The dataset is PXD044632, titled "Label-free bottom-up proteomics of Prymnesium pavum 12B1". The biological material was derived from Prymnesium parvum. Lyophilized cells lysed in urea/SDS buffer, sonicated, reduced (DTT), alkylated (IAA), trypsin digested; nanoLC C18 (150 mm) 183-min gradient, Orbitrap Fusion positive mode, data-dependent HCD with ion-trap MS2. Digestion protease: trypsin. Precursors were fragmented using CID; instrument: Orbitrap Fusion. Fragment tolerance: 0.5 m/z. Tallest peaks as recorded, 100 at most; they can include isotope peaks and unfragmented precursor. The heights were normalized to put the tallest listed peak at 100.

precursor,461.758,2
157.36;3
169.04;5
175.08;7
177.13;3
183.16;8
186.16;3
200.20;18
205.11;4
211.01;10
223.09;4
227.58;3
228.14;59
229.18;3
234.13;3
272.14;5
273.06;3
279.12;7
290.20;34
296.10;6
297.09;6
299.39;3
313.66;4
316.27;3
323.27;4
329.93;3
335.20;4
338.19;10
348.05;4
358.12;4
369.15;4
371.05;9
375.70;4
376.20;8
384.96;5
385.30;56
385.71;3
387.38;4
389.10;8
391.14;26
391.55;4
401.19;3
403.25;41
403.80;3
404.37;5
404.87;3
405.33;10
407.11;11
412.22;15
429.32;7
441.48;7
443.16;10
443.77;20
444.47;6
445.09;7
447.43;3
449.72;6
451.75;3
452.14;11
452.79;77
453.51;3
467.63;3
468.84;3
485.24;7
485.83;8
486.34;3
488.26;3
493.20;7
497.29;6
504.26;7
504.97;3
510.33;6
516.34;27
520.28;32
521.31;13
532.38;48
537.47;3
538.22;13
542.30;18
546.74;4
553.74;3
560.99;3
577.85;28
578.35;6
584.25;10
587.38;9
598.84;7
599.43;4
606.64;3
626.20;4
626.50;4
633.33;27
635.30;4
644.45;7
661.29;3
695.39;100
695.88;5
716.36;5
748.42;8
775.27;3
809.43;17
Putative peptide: INYFPIR
Match confidence: confident
Elemental formula: C45H67N11O10 | Calculated monoisotopic mass: 921.5072 Da | Backbone bonds with an ion: 6 of 6 | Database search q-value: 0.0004 | Source protein: Plastid lipid-associated protein/fibrillin conserved domain-containing protein (AB1Y20_016017, A0AB34K1W7) | Protein positions: 125-131 | Species: Prymnesium parvum | Neutral mass: 921.501 Da
Fragment ions: y5 695.39, precursor-H2O++ 452.79, b2 228.14, y3 385.30, y4 532.38, b4-H2O 520.28, b3 391.14, a2 200.20, y6 809.43, b4 538.22, b4-H2O M+1 521.31, y6++ 405.33, b6 748.42, y1 175.08, b5 635.30